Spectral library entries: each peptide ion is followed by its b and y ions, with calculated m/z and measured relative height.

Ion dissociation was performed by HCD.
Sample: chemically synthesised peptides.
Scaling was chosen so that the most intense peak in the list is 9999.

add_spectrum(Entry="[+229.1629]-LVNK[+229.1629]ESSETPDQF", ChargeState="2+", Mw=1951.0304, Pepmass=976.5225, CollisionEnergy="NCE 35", peaks=[(166.086, 300, "y1"), (294.145, 1200, "y2"), (343.254, 300, "b1"), (409.172, 500, "y3"), (442.323, 1600, "b2"), (506.225, 2800, "y4"), (556.366, 1100, "b3"), (565.353, 1800, "b6++"), (607.272, 600, "y5"), (608.869, 1899, "b7++"), (673.390, 8197, "b8++"), (723.914, 7001, "b9++"), (772.440, 400, "b10++"), (829.954, 9999, "b11++"), (893.983, 2099, "b12++"), (913.624, 500, "b4"), (1042.666, 1000, "b5"), (1129.698, 500, "b6"), (1216.730, 600, "b7"), (1345.773, 2099, "b8"), (1446.820, 1200, "b9")])

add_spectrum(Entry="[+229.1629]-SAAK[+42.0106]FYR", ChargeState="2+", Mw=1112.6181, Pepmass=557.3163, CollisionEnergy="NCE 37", peaks=[(175.119, 9198, "y1"), (315.195, 3501, "b4++"), (317.202, 2500, "b1"), (338.182, 800, "y2"), (388.239, 1800, "b2"), (459.276, 2500, "b3"), (485.251, 800, "y3"), (629.382, 9999, "b4"), (655.356, 700, "y4"), (726.393, 1100, "y5"), (776.450, 6000, "b5"), (797.430, 1700, "y6"), (939.514, 1899, "b6")])

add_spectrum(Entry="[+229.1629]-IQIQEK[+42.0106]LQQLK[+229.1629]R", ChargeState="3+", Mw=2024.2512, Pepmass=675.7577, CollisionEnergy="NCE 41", peaks=[(175.119, 7900, "y1"), (266.692, 300, "y2++"), (323.234, 400, "y3++"), (343.254, 9599, "b1"), (387.263, 900, "y4++"), (451.293, 700, "y5++"), (471.313, 9999, "b2"), (506.305, 400, "b6++"), (507.835, 600, "y6++"), (532.377, 800, "y2"), (562.847, 200, "b7++"), (584.397, 4099, "b3"), (592.887, 2600, "y7++"), (645.461, 900, "y3"), (657.409, 800, "y8++"), (712.456, 3300, "b4"), (721.438, 1700, "y9++"), (747.448, 200, "b10++"), (773.519, 900, "y4"), (777.980, 1600, "y10++"), (841.498, 3999, "b5"), (842.009, 2700, "y11++"), (901.578, 1500, "y5"), (926.077, 1500, "b11++"), (1011.604, 2400, "b6"), (1014.662, 1300, "y6"), (1124.688, 800, "b7"), (1184.768, 900, "y7"), (1252.746, 400, "b8"), (1313.810, 900, "y8"), (1380.805, 200, "b9"), (1441.869, 1000, "y9"), (1493.889, 100, "b10"), (1554.953, 400, "y10")])

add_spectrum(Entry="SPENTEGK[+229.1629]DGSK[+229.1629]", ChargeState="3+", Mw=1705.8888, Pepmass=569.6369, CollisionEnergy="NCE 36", peaks=[(185.092, 2900, "b2"), (314.135, 1200, "b3"), (376.276, 2900, "y1"), (463.308, 500, "y2"), (496.811, 1400, "y5++"), (520.329, 3798, "y3"), (525.321, 9701, "y6++"), (589.843, 7597, "y7++"), (635.356, 2300, "y4"), (640.367, 6801, "y8++"), (697.388, 9999, "y9++"), (761.909, 6801, "y10++"), (810.436, 400, "y11++")])

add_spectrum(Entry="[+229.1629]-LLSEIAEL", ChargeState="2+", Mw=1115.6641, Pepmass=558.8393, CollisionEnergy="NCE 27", peaks=[(132.102, 2300, "y1"), (261.145, 1300, "y2"), (332.182, 600, "y3"), (343.254, 700, "b1"), (456.338, 700, "b2"), (543.370, 500, "b3"), (672.413, 9701, "b4"), (785.497, 9999, "b5"), (856.534, 9301, "b6"), (985.577, 3501, "b7")])

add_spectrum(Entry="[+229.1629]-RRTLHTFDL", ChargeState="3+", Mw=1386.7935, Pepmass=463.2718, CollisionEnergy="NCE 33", peaks=[(132.102, 3334, "y1"), (247.129, 2821, "y2"), (271.690, 257, "b2++"), (378.756, 513, "b4++"), (447.285, 3591, "b5++"), (497.809, 2309, "b6++"), (571.343, 2309, "b7++"), (628.857, 9999, "b8++")])

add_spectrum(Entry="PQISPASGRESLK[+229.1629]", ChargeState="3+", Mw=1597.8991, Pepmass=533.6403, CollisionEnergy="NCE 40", peaks=[(226.119, 9999, "b2"), (339.203, 800, "b3"), (376.276, 3200, "y1"), (426.235, 100, "b4"), (459.782, 500, "y6++"), (489.360, 900, "y2"), (503.298, 1100, "y7++"), (538.817, 1500, "y8++"), (576.392, 1700, "y3"), (587.343, 8500, "y9++"), (630.859, 9301, "y10++"), (687.401, 7402, "y11++"), (705.434, 1300, "y4"), (751.430, 2800, "y12++"), (918.557, 200, "y6"), (1173.679, 700, "y9"), (1260.711, 400, "y10")])

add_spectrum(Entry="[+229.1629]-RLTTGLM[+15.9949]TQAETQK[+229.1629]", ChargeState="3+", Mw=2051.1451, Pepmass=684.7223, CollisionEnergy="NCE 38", peaks=[(193.639, 500, "b1++"), (250.181, 400, "b2++"), (252.671, 200, "y2++"), (303.195, 400, "y3++"), (351.229, 200, "b4++"), (376.276, 9198, "y1"), (379.740, 1300, "b5++"), (386.271, 900, "b1"), (436.282, 3501, "b6++"), (499.355, 100, "b2"), (504.334, 6000, "y2"), (509.799, 3200, "b7++"), (560.323, 1500, "b8++"), (600.403, 400, "b3"), (605.382, 9999, "y3"), (624.353, 3300, "b9++"), (659.871, 1000, "b10++"), (724.392, 700, "b11++"), (734.425, 6899, "y4"), (758.472, 1100, "b5"), (805.462, 7201, "y5"), (871.556, 2300, "b6"), (933.520, 1500, "y6"), (1018.592, 400, "b7"), (1034.568, 700, "y7"), (1119.639, 400, "b8")])